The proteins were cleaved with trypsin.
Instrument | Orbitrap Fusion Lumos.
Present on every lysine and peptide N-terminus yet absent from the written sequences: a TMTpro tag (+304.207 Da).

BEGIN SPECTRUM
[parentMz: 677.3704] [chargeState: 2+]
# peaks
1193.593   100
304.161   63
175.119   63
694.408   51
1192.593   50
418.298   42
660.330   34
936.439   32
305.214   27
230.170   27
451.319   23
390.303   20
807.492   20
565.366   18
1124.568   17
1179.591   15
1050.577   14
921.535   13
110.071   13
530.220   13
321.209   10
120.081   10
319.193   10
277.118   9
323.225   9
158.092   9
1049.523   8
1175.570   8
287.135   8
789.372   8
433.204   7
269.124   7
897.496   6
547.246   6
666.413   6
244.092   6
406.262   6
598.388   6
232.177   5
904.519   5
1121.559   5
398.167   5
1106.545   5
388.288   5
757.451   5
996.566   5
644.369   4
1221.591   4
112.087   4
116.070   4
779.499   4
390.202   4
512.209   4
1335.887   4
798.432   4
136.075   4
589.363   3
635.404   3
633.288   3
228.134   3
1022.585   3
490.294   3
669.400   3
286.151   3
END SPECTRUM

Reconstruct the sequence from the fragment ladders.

Neutral mass 1352.726 Da (precursor m/z 677.3704, 2+).

y series from the C-terminal end, starting value H2O + H+ (19.018):
y1 175.119: +156.101 = R
y2 304.161: +129.042 = E
y3 433.204: +129.043 = E
y4 547.246: +114.042 = N
y5 660.330: +113.084 = L/I
y6 789.372: +129.042 = E
y7 936.439: +147.067 = F
From the end of the y ladder to the whole peptide (MH+): 417.29 = L/I with the terminal +304.21

b series (read from the N-terminus; start 1.007, a proton):
b1 418.298: +417.291 = L/I with the terminal +304.21
b2 565.366: +147.068 = F
b3 694.408: +129.042 = E
b4 807.492: +113.084 = L/I
b5 921.535: +114.043 = N
b6 1050.577: +129.042 = E
Last b ion to whole peptide (MH+, less water): 285.15 = possibly E + R, or V + W

Peptide match IFEINEER; calc. mass 1352.726 Da. The mass differences alone cannot distinguish L from I.

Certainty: confident, 99%
Peak assignments: 304.161 is y2; 175.119 is y1; 694.408 is b3; 418.298 is b1; 660.330 is y5; 936.439 is y7; 305.214 is tag ion; 390.303 is a1; 807.492 is b4; 565.366 is b2; 1050.577 is b6; 921.535 is b5; 530.220 is y4-NH3; 120.081 is immonium F; 277.118 is internal FE; 158.092 is y1-NH3; 287.135 is y2-NH3; 789.372 is y6; 433.204 is y3; 547.246 is y4; 666.413 is a3; 244.092 is internal NE; 112.087 is immonium R-NH3; 779.499 is a4; 390.202 is internal FEI; 228.134 is internal IN; 1022.585 is a6; 286.151 is y2-H2O